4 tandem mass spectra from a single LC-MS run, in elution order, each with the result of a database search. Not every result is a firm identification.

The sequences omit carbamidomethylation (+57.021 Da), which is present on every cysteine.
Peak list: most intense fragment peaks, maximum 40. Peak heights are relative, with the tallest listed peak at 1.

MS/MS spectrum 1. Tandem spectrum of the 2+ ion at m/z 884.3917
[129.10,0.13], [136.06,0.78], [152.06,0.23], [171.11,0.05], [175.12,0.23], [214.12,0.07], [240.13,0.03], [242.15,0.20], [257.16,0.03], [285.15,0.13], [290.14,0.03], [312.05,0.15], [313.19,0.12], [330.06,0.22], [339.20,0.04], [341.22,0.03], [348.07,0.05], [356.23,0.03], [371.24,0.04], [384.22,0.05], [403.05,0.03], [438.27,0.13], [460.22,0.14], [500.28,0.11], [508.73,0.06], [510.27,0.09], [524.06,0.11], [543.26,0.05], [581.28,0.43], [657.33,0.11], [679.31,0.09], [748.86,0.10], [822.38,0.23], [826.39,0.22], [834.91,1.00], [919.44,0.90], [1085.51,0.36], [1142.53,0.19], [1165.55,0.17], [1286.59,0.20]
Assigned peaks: y9 = 919.44, y5 = 581.28, y11-H3PO4 = 1085.51, y8 = 822.38, y1 = 175.12, y14-H3PO4 = 1286.59, b3 = 242.15, y12-H3PO4 = 1142.53, y9++ = 460.22, AAAA internal = 285.15, b4 = 313.19, b7-H2O = 510.27, y15-H3PO4++ = 679.31, y11-H3PO4++ = 543.26, b5 = 384.22, b2 = 171.11, a5 = 356.23, y2 = 290.14
Matches:
1. VAAAAGSGPS[+79.9663]PPGSPGHDR (99%)
Precursor error: -2.8 ppm
Precursor neutral mass: 1766.769 Da

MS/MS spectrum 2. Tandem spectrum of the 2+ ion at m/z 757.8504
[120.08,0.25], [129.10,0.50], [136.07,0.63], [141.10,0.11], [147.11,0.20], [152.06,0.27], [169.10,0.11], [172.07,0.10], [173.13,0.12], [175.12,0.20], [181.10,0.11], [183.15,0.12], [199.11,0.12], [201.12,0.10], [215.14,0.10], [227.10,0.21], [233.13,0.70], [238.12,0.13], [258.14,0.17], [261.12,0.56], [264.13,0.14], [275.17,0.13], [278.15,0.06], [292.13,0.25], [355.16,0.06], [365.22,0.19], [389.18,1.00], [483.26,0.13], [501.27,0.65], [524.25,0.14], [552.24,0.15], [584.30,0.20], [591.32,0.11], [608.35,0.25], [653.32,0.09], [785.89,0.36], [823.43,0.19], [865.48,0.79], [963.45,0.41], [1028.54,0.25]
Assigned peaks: b3 = 389.18, y8-H3PO4 = 865.48, a2 = 233.13, y4 = 501.27, b2 = 261.12, y1-H2O = 129.10, y8 = 963.45, YQ internal = 292.13, y9-H3PO4 = 1028.54, PE internal = 227.10, y5-H3PO4 = 584.30, y1 = 147.11, y2-NH3 = 258.14, b4 = 552.24, YQ-CO internal = 264.13, y4-H2O = 483.26, y2 = 275.17, PE-CO internal = 199.11, PA internal = 169.10, PA-CO internal = 141.10, PEQ internal = 355.16
Matches:
1. PYQYPALT[+79.9663]PEQK (99%)
Precursor error: +0.6 ppm
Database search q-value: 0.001
Precursor neutral mass: 1513.686 Da

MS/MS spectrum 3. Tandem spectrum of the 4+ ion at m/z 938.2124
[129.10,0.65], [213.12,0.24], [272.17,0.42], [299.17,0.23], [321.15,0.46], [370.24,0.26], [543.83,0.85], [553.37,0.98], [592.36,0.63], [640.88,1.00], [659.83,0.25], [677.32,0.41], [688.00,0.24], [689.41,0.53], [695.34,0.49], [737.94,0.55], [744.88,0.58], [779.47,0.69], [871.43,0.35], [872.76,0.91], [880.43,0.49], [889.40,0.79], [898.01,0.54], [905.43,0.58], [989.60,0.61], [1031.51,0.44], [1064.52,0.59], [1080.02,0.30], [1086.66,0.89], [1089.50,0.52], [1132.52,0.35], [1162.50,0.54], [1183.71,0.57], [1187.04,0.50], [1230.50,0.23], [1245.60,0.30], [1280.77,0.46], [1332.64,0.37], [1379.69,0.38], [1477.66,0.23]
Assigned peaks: y12++ = 640.88, y5 = 553.37, y10 = 1086.66, y10++ = 543.83, y7 = 779.47, y1-H2O = 129.10, y11++ = 592.36, y9 = 989.60, b14++ = 744.88, y11 = 1183.71, y14++ = 737.94, y18-H3PO4++ = 898.01, y13++ = 689.41, b21-H3PO4++ = 1089.50, b17-H3PO4++ = 880.43, b13++ = 695.34, y12 = 1280.77, b12++ = 659.83, b28-NH3++ = 1477.66
Matches:
1. KPSKYPLCSADAAVSTT[+79.9663]PPGS[+79.9663]PPPPPPLPEPPVLK (65%)
2. KPSKYPLCSADAAVS[+79.9663]TTPPGS[+79.9663]PPPPPPLPEPPVLK (15%)
3. KPSKYPLCSADAAVST[+79.9663]TPPGS[+79.9663]PPPPPPLPEPPVLK (10%)
Precursor neutral mass: 3748.820 Da

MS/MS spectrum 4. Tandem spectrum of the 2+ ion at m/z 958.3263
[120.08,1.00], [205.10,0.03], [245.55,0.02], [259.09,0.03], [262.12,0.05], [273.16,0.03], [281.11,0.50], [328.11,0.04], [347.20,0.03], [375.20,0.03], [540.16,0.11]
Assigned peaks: immonium F = 120.08, y2 = 281.11, GFG internal = 262.12, b3-H3PO4 = 328.11, GFGL internal = 375.20, GF internal = 205.10, b2 = 259.09
Matches:
1. EES[+79.9663]EESDEDMGFGLFD (40%)
2. EESEES[+79.9663]DEDMGFGLFD (20%)
Precursor neutral mass: 1914.638 Da

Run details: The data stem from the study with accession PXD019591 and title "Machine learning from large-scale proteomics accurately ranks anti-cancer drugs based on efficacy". The sample comes from Homo sapiens. The sample: material: cancer cell line. The proteins had been digested by trypsin. The mass spectrometer used for acquisition was Q Exactive Plus.